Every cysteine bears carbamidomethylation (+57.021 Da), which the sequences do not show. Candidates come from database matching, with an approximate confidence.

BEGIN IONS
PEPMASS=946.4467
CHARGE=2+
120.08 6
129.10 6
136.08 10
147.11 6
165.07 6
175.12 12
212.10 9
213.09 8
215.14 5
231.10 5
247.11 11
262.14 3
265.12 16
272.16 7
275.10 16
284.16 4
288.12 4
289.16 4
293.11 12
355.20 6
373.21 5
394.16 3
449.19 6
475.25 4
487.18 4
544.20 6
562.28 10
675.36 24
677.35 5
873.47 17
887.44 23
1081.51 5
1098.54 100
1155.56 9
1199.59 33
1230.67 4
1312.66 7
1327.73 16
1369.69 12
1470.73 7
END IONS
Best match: EYETGLTPNPDILCNR (confidence 0.99)
Modifications: only the fixed ones
Calculated monoisotopic mass: 1890.8782 Da
Mass error: +0.4 ppm
Backbone bonds with an ion: 12 of 15
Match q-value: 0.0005
Residues the ladder does not order: E1-Y2, P8-N9, P10-D11
Fragment assignments:
immonium Y	136.08
y1	175.12
internal PN	212.10
internal PD	213.09
internal LT	215.14
internal ET	231.10
a2	265.12
internal TGL	272.16
b2-H2O	275.10
internal ETG	288.12
y2	289.16
b2	293.11
internal TGLT	373.21
a3	394.16
y3	449.19
y4	562.28
y5	675.36
y7	887.44
y9-NH3	1081.51
y9	1098.54
y10	1199.59
y11	1312.66
y12	1369.69
y13	1470.73

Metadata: Organisms in this study: Spodoptera frugiperda and Trichoplusia ni. Protein digestion was performed with trypsin. Peaks come from MaxQuant's processed lists, in which most multiply charged fragments are given as 1+.